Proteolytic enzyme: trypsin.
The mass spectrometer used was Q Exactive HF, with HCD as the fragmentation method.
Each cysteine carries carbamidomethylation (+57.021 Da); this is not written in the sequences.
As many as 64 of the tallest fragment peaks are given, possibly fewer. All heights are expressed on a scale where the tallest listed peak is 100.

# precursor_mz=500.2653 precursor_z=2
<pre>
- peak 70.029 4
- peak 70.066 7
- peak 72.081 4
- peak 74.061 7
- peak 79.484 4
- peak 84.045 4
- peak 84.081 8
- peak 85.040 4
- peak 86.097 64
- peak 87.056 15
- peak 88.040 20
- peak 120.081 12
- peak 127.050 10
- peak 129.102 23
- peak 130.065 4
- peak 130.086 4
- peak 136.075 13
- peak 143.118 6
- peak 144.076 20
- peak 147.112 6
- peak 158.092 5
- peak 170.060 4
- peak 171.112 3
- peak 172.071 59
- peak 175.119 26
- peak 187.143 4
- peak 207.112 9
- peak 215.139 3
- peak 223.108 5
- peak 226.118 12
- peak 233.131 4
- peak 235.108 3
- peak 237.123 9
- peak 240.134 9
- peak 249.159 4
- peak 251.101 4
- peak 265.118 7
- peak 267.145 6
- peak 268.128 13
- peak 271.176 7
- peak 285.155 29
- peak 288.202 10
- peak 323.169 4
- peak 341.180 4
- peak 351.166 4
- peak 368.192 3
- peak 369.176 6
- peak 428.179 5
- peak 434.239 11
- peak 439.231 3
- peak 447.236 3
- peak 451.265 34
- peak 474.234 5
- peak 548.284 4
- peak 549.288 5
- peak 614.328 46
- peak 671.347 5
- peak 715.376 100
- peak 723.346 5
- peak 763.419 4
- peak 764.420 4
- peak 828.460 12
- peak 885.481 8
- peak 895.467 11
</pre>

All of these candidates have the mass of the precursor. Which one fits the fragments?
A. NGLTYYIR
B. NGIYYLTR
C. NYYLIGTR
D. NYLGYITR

The answer is A, NGLTYYIR. The number of matched b and y ions is 9 for A, 6 for B, 2 for C and 2 for D.

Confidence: confident
Peaks accounted for: 74.061 is immonium T, 86.097 is immonium L/I, 87.056 is a1, 136.075 is immonium Y, 143.118 is int(GL-CO), 144.076 is a2, 158.092 is y1-NH3, 171.112 is int(GL), 172.071 is b2, 175.119 is y1, 187.143 is int(LT-CO), 215.139 is int(LT), 237.123 is int(TY-CO), 265.118 is int(TY), 267.145 is b3-H2O, 268.128 is b3-NH3, 271.176 is y2-NH3, 285.155 is b3, 288.202 is y2, 368.192 is b4-H2O, 369.176 is b4-NH3, 428.179 is int(TYY), 434.239 is y3-NH3, 451.265 is y3, 614.328 is y4, 715.376 is y5, 828.460 is y6, 885.481 is y7